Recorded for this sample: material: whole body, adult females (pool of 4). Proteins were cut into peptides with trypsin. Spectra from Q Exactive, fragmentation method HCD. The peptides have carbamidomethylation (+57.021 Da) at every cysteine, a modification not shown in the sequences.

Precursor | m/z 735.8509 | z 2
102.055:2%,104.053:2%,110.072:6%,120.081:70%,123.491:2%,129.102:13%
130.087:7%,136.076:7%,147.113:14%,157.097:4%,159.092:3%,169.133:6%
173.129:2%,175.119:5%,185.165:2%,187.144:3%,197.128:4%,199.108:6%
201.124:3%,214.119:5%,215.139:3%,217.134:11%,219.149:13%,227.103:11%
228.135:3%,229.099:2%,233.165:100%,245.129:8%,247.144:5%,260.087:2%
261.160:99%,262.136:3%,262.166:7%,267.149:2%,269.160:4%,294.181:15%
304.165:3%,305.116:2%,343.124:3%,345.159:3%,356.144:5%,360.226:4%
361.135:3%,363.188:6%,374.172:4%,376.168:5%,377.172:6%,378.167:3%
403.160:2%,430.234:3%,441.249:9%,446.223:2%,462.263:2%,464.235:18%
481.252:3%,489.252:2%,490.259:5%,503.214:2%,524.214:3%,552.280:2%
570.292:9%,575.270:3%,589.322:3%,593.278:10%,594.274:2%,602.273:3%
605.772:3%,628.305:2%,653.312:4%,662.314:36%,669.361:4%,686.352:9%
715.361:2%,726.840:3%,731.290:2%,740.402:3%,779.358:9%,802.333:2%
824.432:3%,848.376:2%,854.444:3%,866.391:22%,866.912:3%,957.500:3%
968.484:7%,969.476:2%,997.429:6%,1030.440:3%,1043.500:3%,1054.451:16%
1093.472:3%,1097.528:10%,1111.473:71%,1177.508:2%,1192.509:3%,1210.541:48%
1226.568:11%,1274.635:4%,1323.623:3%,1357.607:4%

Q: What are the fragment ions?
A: 102.055 imm(E), 120.081 imm(F), 129.102 y(1)-18, 130.087 y(1)-17, 147.113 y(1), 217.134 a(2), 245.129 b(2), 294.181 y(2), 356.144 int(PEE), 374.172 b(3), 441.249 y(3), 503.214 b(4), 552.280 y(4)-18, 570.292 y(4), 653.312 y(11)-18(2+), 662.314 y(11)(2+), 669.361 y(5), 726.840 prec-18(2+), 740.402 y(6), 802.333 b(7), 854.444 y(7), 968.484 y(8), 1030.440 b(9), 1097.528 y(9), 1177.508 b(10), 1226.568 y(10), 1323.623 y(11)

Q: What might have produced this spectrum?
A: FPEENNAVEFFK (99%)